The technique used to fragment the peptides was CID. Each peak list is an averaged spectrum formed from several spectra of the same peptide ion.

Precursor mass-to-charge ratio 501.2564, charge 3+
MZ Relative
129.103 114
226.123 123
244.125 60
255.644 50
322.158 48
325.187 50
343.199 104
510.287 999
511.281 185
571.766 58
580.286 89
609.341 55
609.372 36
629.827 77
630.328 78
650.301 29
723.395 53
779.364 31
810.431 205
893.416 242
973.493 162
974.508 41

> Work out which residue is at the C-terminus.
R, arginine.

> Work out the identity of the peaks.
510.287 -> y4, 893.416 -> b7, 810.431 -> y7, 511.281 -> b4-H2O, 973.493 -> y8, 226.123 -> b2-H2O, 343.199 -> b3, 580.286 -> y9++, 630.328 -> y10++ M+1, 629.827 -> y10++, 244.125 -> b2, 571.766 -> y9-NH3++, 609.341 -> y5, 723.395 -> y6, 325.187 -> b3-H2O, 255.644 -> y4++, 974.508 -> b8-H2O, 779.364 -> b6

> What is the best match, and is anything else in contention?
DKVWYSNVPHTR
Match probability: 99%
Next best: none

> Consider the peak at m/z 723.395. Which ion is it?
m/z 723.395 is y6: the last 6 residues (NVPHTR), charge 1+.

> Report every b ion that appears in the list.
b2, b3, b6 and b7.

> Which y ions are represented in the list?
y4, y5, y6, y7, y8, y9 and y10.